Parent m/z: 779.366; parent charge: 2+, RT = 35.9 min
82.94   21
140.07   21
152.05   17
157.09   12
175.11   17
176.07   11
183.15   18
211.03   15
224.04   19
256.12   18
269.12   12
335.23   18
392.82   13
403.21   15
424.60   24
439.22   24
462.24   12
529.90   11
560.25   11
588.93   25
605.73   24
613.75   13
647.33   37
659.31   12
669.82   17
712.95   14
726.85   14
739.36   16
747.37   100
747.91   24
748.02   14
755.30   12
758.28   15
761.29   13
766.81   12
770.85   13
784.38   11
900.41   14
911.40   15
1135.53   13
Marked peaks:
403.21 y5
647.33 y7 +PF
784.38 y8 +H
560.25 b6
659.31 b7 +V
911.40 b9 +DH
747.37 precursor-64(2+)
770.85 precursor-17(2+)
Sequences that fit:
1) GVAM[Oxidation]NAVDHPFGGGGR	90%
PTMs: oxidation on M4; Formula: C65H100N22O21S; Matched intensity: 29%; Bonds covered: 5 of 15; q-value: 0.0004; Protein match: Large ribosomal subunit protein uL2 (rpl2P, I3R7Q6); Position in protein: 191-206; Neutral mass: 1556.717 Da; Stretches of unproven order: G1-A6, P10-F11, G12-R16

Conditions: The biological source of the sample is Haloferax mediterranei ATCC 33500. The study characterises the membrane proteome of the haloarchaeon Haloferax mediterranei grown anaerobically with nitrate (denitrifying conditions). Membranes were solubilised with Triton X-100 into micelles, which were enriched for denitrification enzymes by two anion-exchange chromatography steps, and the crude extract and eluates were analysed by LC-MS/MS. Conditions of this sample: strain: R-4 (ATCC 33500); material: membrane fraction (detergent micelles); genotype: wild type; treatment: anaerobic with 50 mM nitrate (denitrifying); time: 6 days anaerobic incubation; medium: 20% salt water with 0.5% yeast extract; extract: Triton X-100 solubilised membrane proteins; method: reversed-phase peptide LC, positive ESI QTOF, Auto MS/MS. The protease here was trypsin. Peptides were fragmented with CID.